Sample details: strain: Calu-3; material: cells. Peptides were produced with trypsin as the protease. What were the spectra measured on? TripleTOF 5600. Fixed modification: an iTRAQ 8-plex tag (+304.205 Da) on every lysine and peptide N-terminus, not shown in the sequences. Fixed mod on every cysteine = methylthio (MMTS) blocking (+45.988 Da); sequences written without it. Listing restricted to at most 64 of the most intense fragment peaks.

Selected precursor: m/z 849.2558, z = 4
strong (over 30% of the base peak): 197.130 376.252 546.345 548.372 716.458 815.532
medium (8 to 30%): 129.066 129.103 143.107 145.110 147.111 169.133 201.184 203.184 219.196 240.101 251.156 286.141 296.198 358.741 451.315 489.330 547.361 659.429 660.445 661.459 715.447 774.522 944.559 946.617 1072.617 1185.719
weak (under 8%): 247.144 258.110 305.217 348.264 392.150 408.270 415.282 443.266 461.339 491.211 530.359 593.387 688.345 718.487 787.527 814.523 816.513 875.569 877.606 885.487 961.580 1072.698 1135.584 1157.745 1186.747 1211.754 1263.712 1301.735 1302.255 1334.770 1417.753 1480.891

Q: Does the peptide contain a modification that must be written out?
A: None.

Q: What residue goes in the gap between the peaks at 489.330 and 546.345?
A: The interval measures 57.015 and matches glycine (G), residue mass 57.021.

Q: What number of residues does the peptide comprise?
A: Its length is 26 residues.

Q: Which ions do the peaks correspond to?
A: 451.315 -> y(1) +K; 548.372 -> y(2) +P; 661.459 -> y(3) +L; 774.522 -> y(4) +I; 875.569 -> y(5) +T; 946.617 -> y(6) +A; 1211.754 -> y(8) +HQ; 376.252 -> b(1) +A; 489.330 -> b(2) +L; 546.345 -> b(3) +G; 659.429 -> b(4) +L; 716.458 -> b(5) +G; 815.532 -> b(6) +V; 944.559 -> b(7) +E; 1072.617 -> b(8) +Q; 1185.719 -> b(9) +L; 1480.891 -> b(12) +PVV; 530.359 -> y(2)-H2O; 1301.735 -> b(22)-H2O 2+; 461.339 -> a(2); 787.527 -> a(6); 247.144 -> internal VF; 296.198 -> internal PVV; 491.211 -> internal VFED

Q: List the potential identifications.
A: ALGLGVEQLPVVFEDVVLHQATILPK (confident, 99%)

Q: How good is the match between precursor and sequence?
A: The expected m/z is 849.2547, making the error +1.3 ppm.

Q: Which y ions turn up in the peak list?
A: y1, y2, y3, y4, y5, y6 and y8.

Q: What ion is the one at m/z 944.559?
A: Identity of m/z 944.559: b(7) - the first 7 residues (ALGLGVE), charge 1+.

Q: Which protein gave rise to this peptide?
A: Fatty acid synthase (FASN, P49327), residues 902 to 927.